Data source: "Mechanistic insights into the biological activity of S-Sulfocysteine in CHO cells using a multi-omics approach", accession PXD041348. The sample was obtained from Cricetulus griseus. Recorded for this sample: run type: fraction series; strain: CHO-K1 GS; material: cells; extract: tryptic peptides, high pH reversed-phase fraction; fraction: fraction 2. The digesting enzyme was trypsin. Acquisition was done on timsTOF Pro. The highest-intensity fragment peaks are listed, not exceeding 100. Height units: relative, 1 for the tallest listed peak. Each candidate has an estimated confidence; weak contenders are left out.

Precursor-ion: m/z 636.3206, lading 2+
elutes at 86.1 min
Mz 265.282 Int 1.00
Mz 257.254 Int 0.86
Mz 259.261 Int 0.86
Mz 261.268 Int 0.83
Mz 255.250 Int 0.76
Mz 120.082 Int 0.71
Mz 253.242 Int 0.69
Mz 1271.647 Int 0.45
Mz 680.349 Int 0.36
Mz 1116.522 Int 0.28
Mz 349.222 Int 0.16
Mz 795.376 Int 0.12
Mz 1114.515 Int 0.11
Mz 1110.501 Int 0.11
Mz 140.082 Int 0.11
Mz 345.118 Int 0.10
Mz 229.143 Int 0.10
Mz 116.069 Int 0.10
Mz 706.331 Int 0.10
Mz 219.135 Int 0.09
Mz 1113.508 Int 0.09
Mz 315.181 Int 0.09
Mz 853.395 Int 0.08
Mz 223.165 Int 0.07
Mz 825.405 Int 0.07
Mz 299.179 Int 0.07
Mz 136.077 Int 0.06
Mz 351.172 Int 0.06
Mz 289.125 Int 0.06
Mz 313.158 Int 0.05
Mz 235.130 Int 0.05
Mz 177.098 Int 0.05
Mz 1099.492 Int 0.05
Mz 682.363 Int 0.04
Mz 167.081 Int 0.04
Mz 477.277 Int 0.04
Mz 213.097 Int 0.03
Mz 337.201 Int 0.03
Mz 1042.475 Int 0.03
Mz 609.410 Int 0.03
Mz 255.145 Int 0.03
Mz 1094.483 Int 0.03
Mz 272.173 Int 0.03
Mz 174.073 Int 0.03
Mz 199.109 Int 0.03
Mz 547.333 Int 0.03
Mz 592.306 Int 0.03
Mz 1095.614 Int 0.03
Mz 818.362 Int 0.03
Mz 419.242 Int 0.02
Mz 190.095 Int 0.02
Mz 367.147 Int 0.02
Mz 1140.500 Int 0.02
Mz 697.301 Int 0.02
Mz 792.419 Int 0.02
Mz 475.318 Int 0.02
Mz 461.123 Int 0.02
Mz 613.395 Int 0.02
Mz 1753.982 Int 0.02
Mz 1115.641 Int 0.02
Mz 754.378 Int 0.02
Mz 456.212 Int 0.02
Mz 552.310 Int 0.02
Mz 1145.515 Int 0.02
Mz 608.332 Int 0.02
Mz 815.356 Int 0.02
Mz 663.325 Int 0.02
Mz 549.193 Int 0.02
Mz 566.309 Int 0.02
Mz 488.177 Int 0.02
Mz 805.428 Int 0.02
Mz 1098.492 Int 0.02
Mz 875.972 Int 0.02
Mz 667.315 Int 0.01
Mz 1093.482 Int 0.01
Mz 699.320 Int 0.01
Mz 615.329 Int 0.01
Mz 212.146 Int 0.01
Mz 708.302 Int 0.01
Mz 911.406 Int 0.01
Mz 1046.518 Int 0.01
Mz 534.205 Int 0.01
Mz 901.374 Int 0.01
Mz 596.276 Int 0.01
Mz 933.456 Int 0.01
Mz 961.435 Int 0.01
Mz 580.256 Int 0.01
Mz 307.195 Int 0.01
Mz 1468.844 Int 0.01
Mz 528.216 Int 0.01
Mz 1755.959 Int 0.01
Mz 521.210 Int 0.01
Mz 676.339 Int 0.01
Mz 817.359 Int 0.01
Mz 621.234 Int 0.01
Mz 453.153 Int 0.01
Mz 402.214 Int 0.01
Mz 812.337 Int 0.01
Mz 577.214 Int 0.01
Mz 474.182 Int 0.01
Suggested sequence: [TMTpro]-GDDGGFFPR, probability 90%
Precursor mass error: -0.0 ppm
Explained intensity: 16%
Protein match: Transmembrane 9 superfamily member (Tm9sf1, G3HDD7)
Residues: 222-230
Protein's organism: Cricetulus griseus
Precursor neutral mass: 1270.627 Da
Labelled peaks: 272.173 y2, 419.242 y3, 566.309 y4, 680.349 y6, 795.376 y7, 706.331 b5, 853.395 b6, 255.145 y2-NH3, 402.214 y3-NH3, 663.325 y6-NH3, 825.405 a6, 120.082 immonium F